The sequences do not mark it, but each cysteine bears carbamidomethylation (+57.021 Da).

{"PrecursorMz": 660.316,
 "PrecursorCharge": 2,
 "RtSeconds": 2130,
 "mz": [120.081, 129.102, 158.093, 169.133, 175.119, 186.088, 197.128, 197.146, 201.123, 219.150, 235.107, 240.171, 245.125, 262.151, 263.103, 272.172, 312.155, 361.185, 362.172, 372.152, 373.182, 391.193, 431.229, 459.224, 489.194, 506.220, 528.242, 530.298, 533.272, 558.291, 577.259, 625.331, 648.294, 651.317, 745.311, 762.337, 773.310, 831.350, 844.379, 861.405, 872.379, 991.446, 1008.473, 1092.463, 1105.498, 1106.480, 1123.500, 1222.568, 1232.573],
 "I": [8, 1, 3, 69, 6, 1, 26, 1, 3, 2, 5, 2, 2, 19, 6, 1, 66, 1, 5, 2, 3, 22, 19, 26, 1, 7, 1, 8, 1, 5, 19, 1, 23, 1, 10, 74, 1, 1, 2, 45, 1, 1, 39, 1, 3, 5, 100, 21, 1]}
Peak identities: 120.081 imm(F), 158.093 y1-NH3, 169.133 a2, 175.119 y1, 186.088 internal NA, 197.128 b2, 235.107 internal DF-CO, 245.125 y2-NH3, 262.151 y2, 263.103 internal DF, 312.155 b3, 361.185 internal FVN, 362.172 internal VDF, 372.152 internal NAAD, 373.182 y3-H2O, 391.193 y3, 431.229 a4, 459.224 b4, 489.194 y4-NH3, 506.220 y4, 530.298 a5, 558.291 b5, 577.259 y5, 648.294 y6, 745.311 y7-NH3, 762.337 y7, 844.379 y8-NH3, 861.405 y8, 991.446 y9-NH3, 1008.473 y9, 1105.498 y10-H2O, 1106.480 y10-NH3, 1123.500 y10, 1222.568 y11
Suggested sequence: PVDFVNAADESR
Confidence: near certain
Not ruled out: none
PTMs: none
Calculated mass: 1318.6153 Da
Matched intensity: 97%
Protein match: Serpin B13 (SERPINB13, Q9UIV8)
Residues: 134-145
Measured neutral mass: 1318.617 Da
Stretches of unproven order: none

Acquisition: Sample origin: Homo sapiens. Fragmentation method: HCD.